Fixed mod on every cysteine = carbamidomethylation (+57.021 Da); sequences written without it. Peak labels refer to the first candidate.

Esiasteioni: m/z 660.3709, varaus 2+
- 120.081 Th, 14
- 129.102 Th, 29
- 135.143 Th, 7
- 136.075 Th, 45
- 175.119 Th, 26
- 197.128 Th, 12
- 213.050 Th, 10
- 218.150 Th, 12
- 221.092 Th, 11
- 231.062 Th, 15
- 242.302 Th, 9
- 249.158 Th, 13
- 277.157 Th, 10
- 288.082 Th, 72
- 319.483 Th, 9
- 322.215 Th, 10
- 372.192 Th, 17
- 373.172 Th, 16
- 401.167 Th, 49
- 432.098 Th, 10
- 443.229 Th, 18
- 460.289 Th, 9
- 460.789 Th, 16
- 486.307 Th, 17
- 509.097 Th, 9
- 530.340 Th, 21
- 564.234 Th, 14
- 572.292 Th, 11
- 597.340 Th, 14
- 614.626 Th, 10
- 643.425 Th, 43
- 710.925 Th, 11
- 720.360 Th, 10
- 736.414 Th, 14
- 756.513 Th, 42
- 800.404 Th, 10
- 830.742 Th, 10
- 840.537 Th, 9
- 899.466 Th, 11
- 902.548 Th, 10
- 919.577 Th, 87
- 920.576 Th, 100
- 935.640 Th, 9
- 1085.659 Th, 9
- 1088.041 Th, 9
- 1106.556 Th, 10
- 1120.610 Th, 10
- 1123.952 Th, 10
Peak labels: 175.119: y1, 530.340: y4, 643.425: y5, 322.215: y5^2+, 756.513: y6, 919.577: y7, 460.289: y7^2+, 231.062: b2, 288.082: b3, 401.167: b4, 564.234: b5, 902.548: y7-NH3, 213.050: b2-H2O, 373.172: a4, 136.075: imm. Y, 920.576: y7 iso1
Suggested sequence: (fo)-SDGIYIINLKR
Match probability: 0.90
Modifications: formylation on the N-terminus
Calculated monoisotopic mass: 1318.7245 Da
Precursor error: +2.1 ppm
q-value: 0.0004
From protein: Small ribosomal subunit protein uS2 (Rpsa, P14206)
Location: 43-53
Species: Mus musculus

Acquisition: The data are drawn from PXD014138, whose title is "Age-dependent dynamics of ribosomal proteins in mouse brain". Taxon: Mus musculus. Cleaved with trypsin. Spectrometer: Orbitrap Fusion.